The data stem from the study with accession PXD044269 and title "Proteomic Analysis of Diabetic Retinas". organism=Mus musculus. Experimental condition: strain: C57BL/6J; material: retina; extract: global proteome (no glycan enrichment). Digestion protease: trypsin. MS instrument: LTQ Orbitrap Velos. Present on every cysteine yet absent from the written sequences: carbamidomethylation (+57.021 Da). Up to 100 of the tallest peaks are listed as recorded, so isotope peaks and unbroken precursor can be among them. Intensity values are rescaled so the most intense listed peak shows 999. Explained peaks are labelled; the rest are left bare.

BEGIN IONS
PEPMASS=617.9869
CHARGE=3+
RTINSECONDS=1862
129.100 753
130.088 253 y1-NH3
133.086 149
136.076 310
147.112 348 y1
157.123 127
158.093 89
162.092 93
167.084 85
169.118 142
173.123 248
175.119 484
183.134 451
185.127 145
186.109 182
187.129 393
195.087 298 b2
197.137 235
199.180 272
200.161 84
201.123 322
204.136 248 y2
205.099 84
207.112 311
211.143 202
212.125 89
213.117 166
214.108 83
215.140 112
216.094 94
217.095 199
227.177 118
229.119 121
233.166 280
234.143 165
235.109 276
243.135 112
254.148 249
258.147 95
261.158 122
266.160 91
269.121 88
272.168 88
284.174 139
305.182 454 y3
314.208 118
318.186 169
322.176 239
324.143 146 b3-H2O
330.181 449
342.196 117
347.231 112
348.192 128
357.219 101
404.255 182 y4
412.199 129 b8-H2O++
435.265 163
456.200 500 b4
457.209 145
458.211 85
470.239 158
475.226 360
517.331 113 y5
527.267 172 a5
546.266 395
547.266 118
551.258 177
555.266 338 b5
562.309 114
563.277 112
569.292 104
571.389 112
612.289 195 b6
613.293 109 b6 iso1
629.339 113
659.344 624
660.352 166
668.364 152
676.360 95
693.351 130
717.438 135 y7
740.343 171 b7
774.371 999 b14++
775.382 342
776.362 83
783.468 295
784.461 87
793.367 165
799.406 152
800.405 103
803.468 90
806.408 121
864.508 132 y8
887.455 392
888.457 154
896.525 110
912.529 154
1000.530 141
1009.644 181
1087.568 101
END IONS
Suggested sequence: HGFNVGQTM[Oxidation]FSLLVTGK
Reliability: confident, 99%
Elemental formula: C83H130N22O24S
Theoretical neutral mass: 1850.9349 Da
Precursor error: +2.1 ppm
Intensity explained: 24%
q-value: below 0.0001
Protein: Rod cGMP-specific 3',5'-cyclic phosphodiesterase subunit alpha (Pde6a, P27664)
Protein positions: 563-579
Observed mass: 1850.939 Da